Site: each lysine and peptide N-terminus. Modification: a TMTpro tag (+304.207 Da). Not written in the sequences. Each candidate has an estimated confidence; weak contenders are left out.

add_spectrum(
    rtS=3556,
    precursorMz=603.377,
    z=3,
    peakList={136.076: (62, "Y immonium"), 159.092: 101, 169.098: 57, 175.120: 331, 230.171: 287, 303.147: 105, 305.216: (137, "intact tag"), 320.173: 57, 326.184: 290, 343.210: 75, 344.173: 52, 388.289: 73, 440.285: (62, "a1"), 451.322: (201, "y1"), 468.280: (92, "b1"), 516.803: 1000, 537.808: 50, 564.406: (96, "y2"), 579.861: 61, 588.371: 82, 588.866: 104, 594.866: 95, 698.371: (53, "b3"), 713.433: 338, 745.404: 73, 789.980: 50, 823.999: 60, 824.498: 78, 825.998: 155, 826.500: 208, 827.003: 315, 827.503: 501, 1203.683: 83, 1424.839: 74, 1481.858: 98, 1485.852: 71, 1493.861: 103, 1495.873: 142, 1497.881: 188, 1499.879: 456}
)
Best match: YTENKLK, 90%
Modified residues: only the fixed ones | Elemental formula: C64[13C]21H141N13[15N]6O22 | Theoretical neutral mass: 1807.1025 Da | Cleavages seen: 4 of 6 | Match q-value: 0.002 | Taxon: Mus musculus | Order taken from the database: T2-E3, N4-K5

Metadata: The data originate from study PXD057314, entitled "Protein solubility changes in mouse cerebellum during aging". The material is from Mus musculus. The sample: run type: fraction series; material: cerebellum; fraction: 20. Cleaved with trypsin. Spectra were acquired by HCD fragmentation; the instrument was Orbitrap Exploris 480.